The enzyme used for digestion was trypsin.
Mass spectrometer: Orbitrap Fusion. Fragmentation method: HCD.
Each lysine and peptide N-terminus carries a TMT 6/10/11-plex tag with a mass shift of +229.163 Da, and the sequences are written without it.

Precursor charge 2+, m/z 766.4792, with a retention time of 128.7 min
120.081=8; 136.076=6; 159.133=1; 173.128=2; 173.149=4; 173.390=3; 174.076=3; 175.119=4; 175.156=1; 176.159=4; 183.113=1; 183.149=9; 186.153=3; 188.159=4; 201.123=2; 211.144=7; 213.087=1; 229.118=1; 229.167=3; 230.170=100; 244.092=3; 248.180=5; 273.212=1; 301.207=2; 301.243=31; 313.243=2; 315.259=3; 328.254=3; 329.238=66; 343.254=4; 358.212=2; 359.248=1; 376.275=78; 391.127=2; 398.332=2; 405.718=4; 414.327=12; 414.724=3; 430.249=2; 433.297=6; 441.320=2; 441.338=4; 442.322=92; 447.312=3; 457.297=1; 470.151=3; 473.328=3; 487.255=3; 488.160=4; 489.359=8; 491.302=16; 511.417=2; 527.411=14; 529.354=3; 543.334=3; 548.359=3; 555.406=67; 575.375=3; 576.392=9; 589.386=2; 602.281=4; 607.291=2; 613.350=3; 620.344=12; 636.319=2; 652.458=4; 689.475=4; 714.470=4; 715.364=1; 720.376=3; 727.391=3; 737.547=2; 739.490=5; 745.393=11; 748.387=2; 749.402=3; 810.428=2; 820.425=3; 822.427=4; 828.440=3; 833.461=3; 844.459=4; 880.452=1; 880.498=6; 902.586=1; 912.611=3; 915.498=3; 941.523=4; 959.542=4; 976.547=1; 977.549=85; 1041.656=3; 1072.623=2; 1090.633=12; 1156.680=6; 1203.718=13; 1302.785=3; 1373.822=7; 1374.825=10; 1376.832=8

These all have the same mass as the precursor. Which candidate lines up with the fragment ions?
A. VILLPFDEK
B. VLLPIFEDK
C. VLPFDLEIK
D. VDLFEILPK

B

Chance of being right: 99%
Annotated peaks:
imm. F: 120.081
internal-LP-CO: 183.149
internal-LP: 211.144
tag ion: 230.170
a1: 301.243
b1: 329.238
internal-PIF: 358.212
y1-NH3: 359.248
y1: 376.275
a2: 414.327
b2: 442.322
internal-PIFE: 487.255
y2: 491.302
a3: 527.411
b3: 555.406
internal-PIFED: 602.281
y3: 620.344
b4: 652.458
y4-H2O: 749.402
y5: 880.498
b6: 912.611
y6-H2O: 959.542
y6: 977.549
b7: 1041.656
y7-H2O: 1072.623
y7: 1090.633
b8: 1156.680
y8: 1203.718